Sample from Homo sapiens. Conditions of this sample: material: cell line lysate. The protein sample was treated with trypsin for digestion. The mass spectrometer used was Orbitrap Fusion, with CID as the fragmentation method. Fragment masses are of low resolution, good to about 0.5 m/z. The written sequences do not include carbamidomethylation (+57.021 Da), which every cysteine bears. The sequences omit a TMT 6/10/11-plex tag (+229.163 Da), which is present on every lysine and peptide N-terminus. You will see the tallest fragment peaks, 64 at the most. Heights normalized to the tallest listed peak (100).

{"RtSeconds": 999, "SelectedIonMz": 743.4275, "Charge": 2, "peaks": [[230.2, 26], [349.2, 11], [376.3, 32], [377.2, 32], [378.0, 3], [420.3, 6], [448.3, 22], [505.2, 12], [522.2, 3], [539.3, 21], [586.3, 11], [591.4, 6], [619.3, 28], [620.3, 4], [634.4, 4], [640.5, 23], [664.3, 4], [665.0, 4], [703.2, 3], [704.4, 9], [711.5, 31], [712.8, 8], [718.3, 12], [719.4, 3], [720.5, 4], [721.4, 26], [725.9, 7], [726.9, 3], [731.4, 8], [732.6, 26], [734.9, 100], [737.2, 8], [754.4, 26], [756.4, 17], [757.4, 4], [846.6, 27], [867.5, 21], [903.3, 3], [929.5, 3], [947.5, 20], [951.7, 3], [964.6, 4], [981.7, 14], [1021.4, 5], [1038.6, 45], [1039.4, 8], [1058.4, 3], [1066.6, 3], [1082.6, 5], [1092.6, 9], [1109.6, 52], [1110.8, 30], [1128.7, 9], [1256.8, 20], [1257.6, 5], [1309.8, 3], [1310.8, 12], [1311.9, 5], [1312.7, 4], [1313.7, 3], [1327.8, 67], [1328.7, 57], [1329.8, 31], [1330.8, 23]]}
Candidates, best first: {"FAGNLNTYK": 0.99}
Mods: only the fixed ones
Formula: C63[13C]8H110N14[15N]2O18
Error: +0.8 ppm
Matched intensity: 58%
Protein match: ATP-dependent 6-phosphofructokinase, platelet type (PFKP, Q01813)
Organism: Homo sapiens
Precursor neutral mass: 1484.840 Da
Stretches of unproven order: none
Assignments:
- 734.9: precursor-H2O 2+
- 1109.6: y8
- 1038.6: y7
- 377.2: b1
- 376.3: y1
- 1110.8: y8 iso1
- 619.3: b4
- 846.6: b6
- 754.4: y4
- 732.6: b5
- 640.5: y3
- 448.3: b2
- 539.3: y2
- 867.5: y5
- 947.5: b7
- 981.7: y6
- 505.2: b3
- 349.2: a1
- 704.4: a5
- 1092.6: y8-NH3 or b8-H2O
- 1039.4: y7 iso1
- 591.4: a4
- 420.3: a2
- 1082.6: a8
- 964.6: y6-NH3
- 620.3: b4 iso1
- 929.5: b7-H2O
- 378.0: b1 iso1